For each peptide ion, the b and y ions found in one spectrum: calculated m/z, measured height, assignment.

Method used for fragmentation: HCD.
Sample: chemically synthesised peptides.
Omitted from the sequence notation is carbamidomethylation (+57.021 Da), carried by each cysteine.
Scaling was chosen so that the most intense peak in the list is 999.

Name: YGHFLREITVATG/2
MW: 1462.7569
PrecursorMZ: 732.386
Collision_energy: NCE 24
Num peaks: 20
177.0870 214 y2
248.1241 95 y3
347.1925 48 y4
358.1510 71 b3
448.2402 48 y5
452.2272 24 b7++
508.7693 95 b8++
559.2931 476 b9++
608.8273 476 b10++
618.3035 48 b5
622.3433 119 y11++
644.3458 999 b11++
694.8697 571 b12++
903.4471 24 b7
959.5520 48 y9
1016.5312 143 b8
1106.6205 95 y10
1117.5789 119 b9
1216.6473 238 b10
1287.6844 143 b11

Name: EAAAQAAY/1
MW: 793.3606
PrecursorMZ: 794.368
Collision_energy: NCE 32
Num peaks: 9
182.0812 170 y1
201.0870 410 b2
253.1183 130 y2
272.1241 999 b3
324.1554 80 y3
343.1612 659 b4
452.2140 90 y4
471.2198 440 b5
542.2569 470 b6

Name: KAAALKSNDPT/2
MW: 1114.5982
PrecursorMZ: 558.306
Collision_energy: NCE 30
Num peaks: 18
200.1394 80 b2
217.1183 999 y2
271.1765 40 b3
332.1452 60 y3
342.2136 50 b4
392.7374 50 b8++
450.2509 180 b9++
455.2976 120 b5
498.7773 90 b10++
533.2202 10 y5
583.3926 70 b6
661.3151 100 y6
774.3992 80 y7
784.4676 60 b8
845.4363 90 y8
899.4945 569 b9
916.4734 250 y9
987.5106 230 y10